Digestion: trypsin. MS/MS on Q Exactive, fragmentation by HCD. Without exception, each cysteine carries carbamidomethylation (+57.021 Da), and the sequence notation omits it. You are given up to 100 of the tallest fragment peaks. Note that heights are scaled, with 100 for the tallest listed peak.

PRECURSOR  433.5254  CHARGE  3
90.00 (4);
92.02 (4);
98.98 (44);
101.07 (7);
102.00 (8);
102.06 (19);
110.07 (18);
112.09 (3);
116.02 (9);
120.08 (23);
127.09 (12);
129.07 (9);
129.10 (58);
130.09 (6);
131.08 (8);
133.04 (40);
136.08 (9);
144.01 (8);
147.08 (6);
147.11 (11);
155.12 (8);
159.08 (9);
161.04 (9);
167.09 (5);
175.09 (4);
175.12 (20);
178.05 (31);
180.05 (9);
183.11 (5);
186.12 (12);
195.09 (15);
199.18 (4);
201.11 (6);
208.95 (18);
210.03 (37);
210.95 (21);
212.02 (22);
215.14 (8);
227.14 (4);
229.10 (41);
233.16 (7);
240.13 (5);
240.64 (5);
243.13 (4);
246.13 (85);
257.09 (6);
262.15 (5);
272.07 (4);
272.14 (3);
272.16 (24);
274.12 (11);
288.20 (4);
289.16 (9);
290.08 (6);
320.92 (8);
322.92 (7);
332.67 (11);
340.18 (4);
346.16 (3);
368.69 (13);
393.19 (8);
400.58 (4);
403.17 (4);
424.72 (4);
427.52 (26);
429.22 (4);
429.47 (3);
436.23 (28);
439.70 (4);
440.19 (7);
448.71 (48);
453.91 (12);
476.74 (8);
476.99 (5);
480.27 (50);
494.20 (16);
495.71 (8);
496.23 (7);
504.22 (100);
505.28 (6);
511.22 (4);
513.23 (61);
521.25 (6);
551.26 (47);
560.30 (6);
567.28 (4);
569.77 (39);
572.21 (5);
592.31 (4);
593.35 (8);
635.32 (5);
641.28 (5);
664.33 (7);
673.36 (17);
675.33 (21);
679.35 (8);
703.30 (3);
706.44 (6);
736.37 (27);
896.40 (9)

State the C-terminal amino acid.
Arginine [R].

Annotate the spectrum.
y1 +R 175.12
y2 +N 289.16
y3 +F 436.23
y4 +D 551.26
y5 +K 679.35
y5^2 340.18
y6 +G 736.37
y6^2 368.69
y7 +C 896.40
y7^2 448.71
y8^2 +E 513.23
y9^2 +L 569.77
b2 +CL 274.12
b3 +E 403.17
y2-17 272.14
y7-18^2 439.70
y7-17^2 440.19
y8-18^2 504.22
a1 133.04
a2 246.13
p-18^3 427.52
internal GK 186.12
internal LE-28 215.14
internal LE 243.13
internal EC-18 272.07
internal EC 290.08
internal CGK 346.16
imm. E 102.06
imm. R-17 112.09
imm. F 120.08

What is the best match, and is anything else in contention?
CLECGKDFNR, 0.99